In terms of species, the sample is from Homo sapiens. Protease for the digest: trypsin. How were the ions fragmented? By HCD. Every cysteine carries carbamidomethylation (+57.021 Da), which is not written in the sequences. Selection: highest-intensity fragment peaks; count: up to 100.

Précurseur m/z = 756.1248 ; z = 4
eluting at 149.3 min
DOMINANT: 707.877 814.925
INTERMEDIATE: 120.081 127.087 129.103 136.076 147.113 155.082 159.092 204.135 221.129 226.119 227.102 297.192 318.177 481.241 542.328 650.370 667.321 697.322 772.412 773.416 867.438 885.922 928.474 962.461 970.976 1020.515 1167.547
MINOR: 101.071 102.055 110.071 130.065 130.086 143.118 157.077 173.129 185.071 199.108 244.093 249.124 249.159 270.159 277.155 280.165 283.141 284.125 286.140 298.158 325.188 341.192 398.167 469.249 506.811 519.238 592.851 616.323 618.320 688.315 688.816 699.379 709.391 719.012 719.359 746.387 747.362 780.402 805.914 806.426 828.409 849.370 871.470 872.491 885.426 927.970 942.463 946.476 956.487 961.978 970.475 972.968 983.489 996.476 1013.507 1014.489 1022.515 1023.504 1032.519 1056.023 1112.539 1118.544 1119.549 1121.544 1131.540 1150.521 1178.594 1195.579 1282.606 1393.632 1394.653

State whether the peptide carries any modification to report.
No, there is none to report.

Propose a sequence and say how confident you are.
1) RRLVCLTLATDDVDPEGNESIWYNGK	0.99

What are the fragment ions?
- b14^2, 814.925
- b12^2, 707.877
- y5, 667.321
- y12^2, 697.322
- Imm-Y, 136.076
- y4, 481.241
- b11^2, 650.370
- y7, 867.438
- y3, 318.177
- b9^2, 542.328
- Imm-W, 159.092
- y2, 204.135
- b16^2 isotope, 928.474
- PE internal, 227.102
- y10, 1167.547
- y1-18, 129.103
- y1, 147.113
- y12-17^2, 688.816
- PE-28 internal, 199.108
- b16^2, 927.970
- b20^2, 1121.544
- y12, 1393.632
- y6, 780.402
- b20-18^2, 1112.539
- b10^2, 592.851
- y8, 996.476
- b14-18^2, 805.914
- Imm-E, 102.055
- b18^2, 1013.507
- b17^2, 956.487
- y12-18^2, 688.315
- b8^2, 506.811
- PEG internal, 284.125
- y1-17, 130.086
- b19^3, 719.012
- PEGN internal, 398.167
- y10-17, 1150.521
- NE internal, 244.093

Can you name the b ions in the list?
b8, b9, b10, b11, b12, b14, b16, b17, b18, b19 and b20.

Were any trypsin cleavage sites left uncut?
Yes; the enzyme missed 2, after R1 and R2.

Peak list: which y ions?
y1, y2, y3, y4, y5, y6, y7, y8, y10 and y12.